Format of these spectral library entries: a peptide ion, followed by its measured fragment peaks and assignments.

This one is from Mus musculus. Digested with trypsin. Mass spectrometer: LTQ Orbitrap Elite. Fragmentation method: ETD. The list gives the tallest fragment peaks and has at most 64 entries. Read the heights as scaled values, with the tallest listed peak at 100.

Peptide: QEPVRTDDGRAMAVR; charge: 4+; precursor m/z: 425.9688
  125.748 = 9
  127.039 = 20
  127.074 = 10
  127.214 = 12
  134.948 = 10
  143.511 = 17
  146.092 = 22 "c1"
  148.929 = 19
  159.100 = 72 "z1"
  160.206 = 10
  163.258 = 19
  173.452 = 100
  173.470 = 61
  175.120 = 20 "y1"
  175.569 = 19
  184.879 = 19
  194.011 = 18
  209.623 = 21
  249.574 = 18
  335.694 = 18
  344.199 = 30 "z6(2+)"
  416.836 = 19
  420.536 = 21
  430.224 = 34 "z8(2+)"
  448.263 = 21
  460.245 = 23 "z4"
  531.286 = 49 "z5"
  538.256 = 25 "z10(2+)"
  586.292 = 88 "c10(2+)"
  616.308 = 35 "z11(2+)"
  622.321 = 25
  627.359 = 49 "c5"
  637.843 = 26
  688.833 = 20
  768.280 = 22
  772.392 = 72 "c14(2+)"
  778.893 = 51 "z14(2+)"
  785.393 = 21
  786.904 = 28
  800.890 = 30
  801.385 = 40
  821.400 = 19
  821.914 = 51
  900.424 = 24
  1065.112 = 18
  1076.484 = 25
  1557.774 = 34 "z14+1"
  1643.776 = 23
Assignment confidence: 0.99

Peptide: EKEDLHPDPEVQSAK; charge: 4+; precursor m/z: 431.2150
  159.101 = 13
  173.464 = 9
  202.132 = 10 "z2"
  275.172 = 59 "c2"
  284.676 = 9
  289.164 = 100 "z3"
  305.183 = 61 "y3"
  327.192 = 11
  384.212 = 12
  404.216 = 39 "c3"
  417.223 = 51 "z4"
  433.724 = 9 "c7(2+)"
  434.746 = 14
  470.267 = 14
  475.227 = 13
  491.272 = 31
  516.290 = 15 "z5"
  519.243 = 28 "c4"
  532.310 = 13 "y5"
  539.763 = 35 "c9(2+)"
  546.267 = 22 "z10(2+)"
  554.945 = 22
  579.805 = 9
  582.282 = 9
  602.810 = 23 "z11(2+)"
  604.286 = 16 "c10(2+)"
  610.820 = 16
  618.340 = 30
  632.323 = 33 "c5"
  645.338 = 41 "z6"
  647.331 = 8
  653.818 = 53 "c11(2+)"
  660.322 = 36 "z12(2+)"
  671.872 = 17
  686.868 = 9
  695.841 = 52
  700.384 = 14
  717.848 = 100 "c12(2+)"
  724.845 = 43 "z13(2+)"
  761.362 = 16 "c13(2+)"
  770.914 = 10
  771.413 = 12
  784.428 = 15
  787.419 = 10
  788.891 = 18 "z14(2+)"
  795.908 = 8
  796.411 = 14
  796.886 = 36 "c14(2+)"
  831.926 = 13
  832.419 = 21
  866.437 = 12 "c7"
  869.491 = 9
  1079.522 = 8
  1092.535 = 9 "z10+1"
  1205.608 = 9
  1236.680 = 18
  1307.630 = 13
  1320.649 = 13 "z12+1"
  1390.677 = 9
  1391.679 = 16
  1435.698 = 23
  1449.693 = 18 "z13+1"
  1450.665 = 10
  1593.755 = 9
Assignment confidence: 0.99

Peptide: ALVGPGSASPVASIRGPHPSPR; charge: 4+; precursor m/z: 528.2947
  159.101 = 86 "z1"
  173.459 = 36
  288.144 = 22
  301.225 = 28 "c3"
  343.183 = 31 "z3"
  370.187 = 19
  444.241 = 71 "z8(2+)"
  469.755 = 20
  495.281 = 34
  509.000 = 29
  509.254 = 19
  512.320 = 61 "c6"
  544.298 = 42 "z10(2+)"
  577.299 = 20 "z5"
  579.817 = 32 "z11(2+)"
  588.376 = 19
  625.318 = 25
  670.393 = 66 "c8"
  672.676 = 19
  672.988 = 51
  675.366 = 38
  678.326 = 36
  678.663 = 69
  684.342 = 20
  718.361 = 19
  718.859 = 20
  721.396 = 62 "z14(2+)"
  731.374 = 41 "z7"
  756.908 = 24 "z15(2+)"
  757.419 = 19 "c9"
  768.443 = 21
  791.924 = 24
  800.425 = 58 "z16(2+)"
  861.422 = 37
  869.933 = 23
  870.441 = 27
  874.411 = 20
  885.494 = 29
  888.487 = 24 "z8+1"
  905.980 = 28 "z19(2+)"
  906.482 = 52 "z19(2+)+i"
  911.956 = 20
  956.010 = 23
  975.482 = 31
  977.023 = 76
  977.531 = 100
  990.469 = 54
  1009.002 = 21
  1009.491 = 56
  1010.509 = 19
  1012.561 = 21
  1013.053 = 31
  1016.567 = 19
  1017.489 = 55
  1024.583 = 33 "c12"
  1025.538 = 28
  1026.010 = 31
  1026.533 = 46
  1121.493 = 19
  1224.697 = 41 "c14"
  1443.784 = 22
  1600.860 = 22 "z16+1"
  1953.023 = 19
  1954.050 = 22
Assignment confidence: 0.99